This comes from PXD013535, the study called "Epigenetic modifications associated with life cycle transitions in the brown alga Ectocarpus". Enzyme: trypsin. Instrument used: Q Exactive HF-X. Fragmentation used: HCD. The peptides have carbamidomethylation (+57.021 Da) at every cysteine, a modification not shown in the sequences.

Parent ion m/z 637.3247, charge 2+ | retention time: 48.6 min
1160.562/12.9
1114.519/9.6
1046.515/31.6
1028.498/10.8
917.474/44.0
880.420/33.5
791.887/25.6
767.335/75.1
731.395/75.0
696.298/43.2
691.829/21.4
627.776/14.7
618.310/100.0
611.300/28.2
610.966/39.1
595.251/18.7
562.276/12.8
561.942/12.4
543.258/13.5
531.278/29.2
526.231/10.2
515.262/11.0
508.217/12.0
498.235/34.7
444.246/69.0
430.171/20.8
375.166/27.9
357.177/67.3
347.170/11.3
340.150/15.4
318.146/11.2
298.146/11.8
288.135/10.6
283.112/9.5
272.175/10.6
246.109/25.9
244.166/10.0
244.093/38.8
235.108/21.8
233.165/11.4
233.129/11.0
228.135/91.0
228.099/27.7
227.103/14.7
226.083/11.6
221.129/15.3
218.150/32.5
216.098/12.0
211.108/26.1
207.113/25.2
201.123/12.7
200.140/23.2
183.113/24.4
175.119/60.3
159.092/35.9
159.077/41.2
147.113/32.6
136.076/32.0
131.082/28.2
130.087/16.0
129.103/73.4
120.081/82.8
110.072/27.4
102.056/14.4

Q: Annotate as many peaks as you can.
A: {"y(1)": 147.113, "y(2)": 218.150, "y(4)": 444.246, "y(5)": 531.278, "y(6)": 618.310, "y(7)": 731.395, "y(8)": 917.474, "y(9)": 1046.515, "y(10)": 1160.562, "b(2)": 228.135, "b(3)": 357.177, "b(4)": 543.258, "y(1)-H2O": 129.103, "y(1)-NH3": 130.087, "y(2)-NH3": 201.123, "y(9)-H2O": 1028.498, "b(2)-NH3": 211.108, "b(3)-NH3": 340.150, "b(4)-NH3": 526.231, "a(2)": 200.140, "a(4)": 515.262, "internal NE-CO": 216.098, "internal NE-H2O": 226.083, "internal PE": 227.103, "internal NE": 244.093, "internal NEW": 430.171, "imm E": 102.056, "imm W": 159.092}

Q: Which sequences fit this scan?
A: INEWISSPEAK
Match confidence: very strong, 99%
Not ruled out: none